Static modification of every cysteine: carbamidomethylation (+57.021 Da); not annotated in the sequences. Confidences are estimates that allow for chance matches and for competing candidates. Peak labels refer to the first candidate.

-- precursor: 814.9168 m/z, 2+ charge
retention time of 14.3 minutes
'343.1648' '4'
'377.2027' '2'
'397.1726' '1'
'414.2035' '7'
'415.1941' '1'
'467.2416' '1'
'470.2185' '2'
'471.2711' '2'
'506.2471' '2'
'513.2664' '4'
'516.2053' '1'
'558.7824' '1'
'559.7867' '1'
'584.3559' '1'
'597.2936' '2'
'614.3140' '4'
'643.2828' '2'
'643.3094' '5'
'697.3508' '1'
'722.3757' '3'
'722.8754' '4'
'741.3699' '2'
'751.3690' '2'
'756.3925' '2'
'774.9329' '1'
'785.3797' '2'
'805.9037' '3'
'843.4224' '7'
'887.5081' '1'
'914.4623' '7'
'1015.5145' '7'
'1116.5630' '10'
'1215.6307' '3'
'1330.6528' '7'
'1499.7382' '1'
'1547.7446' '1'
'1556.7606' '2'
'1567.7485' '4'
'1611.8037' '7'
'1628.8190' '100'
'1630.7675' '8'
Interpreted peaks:
377.2027,y3 +TEK
506.2471,y4 +E
643.3094,y5 +H
756.3925,y6 +I
843.4224,y7 +S
914.4623,y8 +A
1015.5145,y9 +T
1116.5630,y10 +T
558.7824,y10^2
1215.6307,y11 +V
1330.6528,y12 +D
722.3757,y13^2 +I
414.2035,b4
513.2664,b5 +V
614.3140,b6 +T
397.1726,b4-NH3
597.2936,b6-NH3
697.3508,b7-H2O
805.9037,prec-H2O^2
1628.8190,prec
343.1648,internal-NID
722.8754,y13^2 13C
Best hit: ANIDVTTASIHETEK
Confidence: confident, 99%
Could also be: -
Modifications: none; Chemical formula: C68H113N19O27; Mass error: +8.4 ppm; Intensity explained: 81%; From protein: Protein DJ-1, putative (PBANKA_1126200, A0A509AMC5); Residues: 30-44; Species: Plasmodium berghei; Order not shown by the fragments: A1-N2, T13-K15

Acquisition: The digesting enzyme was trypsin. The data come from timsTOF Pro.